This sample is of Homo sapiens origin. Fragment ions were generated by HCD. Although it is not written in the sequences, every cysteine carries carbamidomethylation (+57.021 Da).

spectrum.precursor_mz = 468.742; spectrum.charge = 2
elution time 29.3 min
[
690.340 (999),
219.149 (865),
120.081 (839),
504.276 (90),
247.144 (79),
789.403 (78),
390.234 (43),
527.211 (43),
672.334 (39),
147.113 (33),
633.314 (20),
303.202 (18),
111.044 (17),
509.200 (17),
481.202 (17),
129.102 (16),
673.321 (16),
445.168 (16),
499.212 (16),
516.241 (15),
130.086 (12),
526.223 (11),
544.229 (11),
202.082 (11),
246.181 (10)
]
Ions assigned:
147.11: y1
246.18: y2
303.20: y3
390.23: y4
504.28: y5
633.31: y6
690.34: y7
789.40: y8
247.14: b2
129.10: y1-H2O
130.09: y1-NH3
672.33: y7-H2O
219.15: a2
202.08: internal NS
120.08: immonium F
Leading candidate: FVGENSGVK
Reliability: 99%
Mods: none
Calculated mass: 935.4712 Da
Share of listed intensity explained: 95%
Bonds covered: 8 of 8
Protein match: Interleukin-37 (IL37, Q9NZH6)
Protein's organism: Homo sapiens
Precursor neutral mass: 935.469 Da
Stretches of unproven order: none